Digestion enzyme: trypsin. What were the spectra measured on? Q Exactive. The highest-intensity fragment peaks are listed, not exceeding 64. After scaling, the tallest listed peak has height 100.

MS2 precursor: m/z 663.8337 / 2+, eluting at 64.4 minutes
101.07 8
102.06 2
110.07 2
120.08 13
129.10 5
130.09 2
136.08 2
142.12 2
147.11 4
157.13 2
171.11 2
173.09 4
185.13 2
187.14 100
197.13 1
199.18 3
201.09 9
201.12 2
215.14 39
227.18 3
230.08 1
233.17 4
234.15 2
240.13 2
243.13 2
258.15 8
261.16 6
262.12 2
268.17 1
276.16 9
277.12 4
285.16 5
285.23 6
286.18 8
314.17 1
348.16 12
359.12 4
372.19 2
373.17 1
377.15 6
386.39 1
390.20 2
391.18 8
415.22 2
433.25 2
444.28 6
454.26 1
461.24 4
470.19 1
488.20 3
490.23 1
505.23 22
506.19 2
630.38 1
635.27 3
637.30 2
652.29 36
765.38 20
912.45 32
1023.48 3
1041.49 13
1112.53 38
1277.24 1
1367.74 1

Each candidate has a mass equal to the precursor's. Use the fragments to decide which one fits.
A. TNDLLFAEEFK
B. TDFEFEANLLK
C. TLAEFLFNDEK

Answer: C

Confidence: 99%
Labelled peaks: y1 = 147.11; y2 = 276.16; y3 = 391.18; y4 = 505.23; y5 = 652.29; y6 = 765.38; y7 = 912.45; y8 = 1041.49; y9 = 1112.53; b2 = 215.14; b3 = 286.18; b4 = 415.22; y1-H2O = 129.10; y1-NH3 = 130.09; y2-H2O = 258.15; y3-H2O = 373.17; y4-NH3 = 488.20; y5-NH3 = 635.27; y8-H2O = 1023.48; b2-H2O = 197.13; b3-H2O = 268.17; a2 = 187.14; internal LA-CO = 157.13; internal AE-CO = 173.09; internal LA = 185.13; internal AE = 201.09; internal ND = 230.08; internal FL-CO = 233.17; internal FL = 261.16; internal FN = 262.12; internal EF = 277.12; internal LAE = 314.17; internal AEF = 348.16; internal NDE = 359.12; internal EFL-H2O = 372.19; internal FND = 377.15; internal EFL = 390.20; internal LAEF = 461.24; internal LFND = 490.23; internal FNDE = 506.19; immonium E = 102.06; immonium F = 120.08